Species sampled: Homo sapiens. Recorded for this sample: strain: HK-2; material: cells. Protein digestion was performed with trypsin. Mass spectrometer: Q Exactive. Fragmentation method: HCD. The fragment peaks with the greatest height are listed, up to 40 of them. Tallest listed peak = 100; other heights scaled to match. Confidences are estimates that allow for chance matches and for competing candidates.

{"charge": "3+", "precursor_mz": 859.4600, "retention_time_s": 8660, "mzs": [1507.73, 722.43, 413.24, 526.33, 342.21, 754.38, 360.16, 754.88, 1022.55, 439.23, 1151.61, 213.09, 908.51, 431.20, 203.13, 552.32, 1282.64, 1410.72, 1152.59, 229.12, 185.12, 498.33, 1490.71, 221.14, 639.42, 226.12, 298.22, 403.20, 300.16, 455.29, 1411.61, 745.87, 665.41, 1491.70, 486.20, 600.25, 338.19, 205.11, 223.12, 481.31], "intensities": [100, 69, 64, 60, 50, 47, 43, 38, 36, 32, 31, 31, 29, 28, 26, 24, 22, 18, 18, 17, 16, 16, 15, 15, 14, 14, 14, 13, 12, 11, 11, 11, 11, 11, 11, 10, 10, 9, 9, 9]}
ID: LDLIAIPDFAPGAMENWGLITYR
Certainty: 99%
Competing matches: none in contention
Mods: none | Chemical formula: C120H182N28O33S | Mass error: +16.9 ppm | Cleavages seen: 15 of 22 | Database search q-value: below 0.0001 | Species: Homo sapiens | Measured neutral mass: 2575.358 Da
Peaks accounted for: 338.19 [y2], 439.23 [y3], 552.32 [y4], 665.41 [y5], 722.43 [y6], 908.51 [y7], 1022.55 [y8], 1151.61 [y9], 1282.64 [y10], 754.38 [y13^2], 229.12 [b2], 342.21 [b3], 455.29 [b4], 526.33 [b5], 639.42 [b6], 745.87 [y13-17^2], 498.33 [a5], 213.09 [int(PD)], 226.12 [int(APG)], 298.22 [int(LIA)], 360.16 [int(PDF)], 413.24 [int(DLIA)], 431.20 [int(PDFA)], 486.20 [int(PGAME)], 600.25 [int(PGAMEN)]